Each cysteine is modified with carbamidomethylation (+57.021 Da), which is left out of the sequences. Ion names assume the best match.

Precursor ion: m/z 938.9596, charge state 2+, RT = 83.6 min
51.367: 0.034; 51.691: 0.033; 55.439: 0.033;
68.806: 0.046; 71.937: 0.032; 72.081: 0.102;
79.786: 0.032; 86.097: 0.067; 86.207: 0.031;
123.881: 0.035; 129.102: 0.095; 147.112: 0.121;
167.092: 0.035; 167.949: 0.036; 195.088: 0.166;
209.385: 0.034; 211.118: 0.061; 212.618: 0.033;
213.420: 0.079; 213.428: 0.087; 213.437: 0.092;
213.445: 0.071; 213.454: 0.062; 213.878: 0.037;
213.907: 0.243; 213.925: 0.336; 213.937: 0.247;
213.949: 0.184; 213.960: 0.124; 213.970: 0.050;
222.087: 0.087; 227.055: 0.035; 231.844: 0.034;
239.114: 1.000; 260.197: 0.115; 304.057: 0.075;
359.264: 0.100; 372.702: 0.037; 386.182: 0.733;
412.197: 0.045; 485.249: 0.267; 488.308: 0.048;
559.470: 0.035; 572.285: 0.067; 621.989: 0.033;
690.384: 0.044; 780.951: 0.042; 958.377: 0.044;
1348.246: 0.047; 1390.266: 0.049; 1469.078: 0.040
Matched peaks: 72.081 = imm V, 86.097 = imm L/I, 129.102 = y1-H2O, 147.112 = y1, 211.118 = a2, 239.114 = b2, 260.197 = y2, 359.264 = y3, 386.182 = b3, 485.249 = b4, 488.308 = y4, 572.285 = b5, 690.384 = y6
Candidates: {"THFVSNIDGTDMAEVLK": "high, 99%"}
Mods: none; Elemental formula: C81H129N21O28S; Precursor mass error: +0.5 ppm; Share of listed intensity explained: 50%; Cleavages seen: 9 of 16; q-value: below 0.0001; Protein: Glucose-6-phosphate isomerase (CNAG_03916, J9VJ43); Protein's organism: Cryptococcus neoformans; Precursor neutral mass: 1875.905 Da; Stretches of unproven order: T1-H2, N6-D11, M12-A13

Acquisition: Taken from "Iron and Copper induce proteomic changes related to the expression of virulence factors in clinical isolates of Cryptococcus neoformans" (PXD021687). The sample originates from Cryptococcus neoformans VNI. Proteins were cut into peptides with trypsin. Tandem mass spectra were obtained on Q Exactive HF.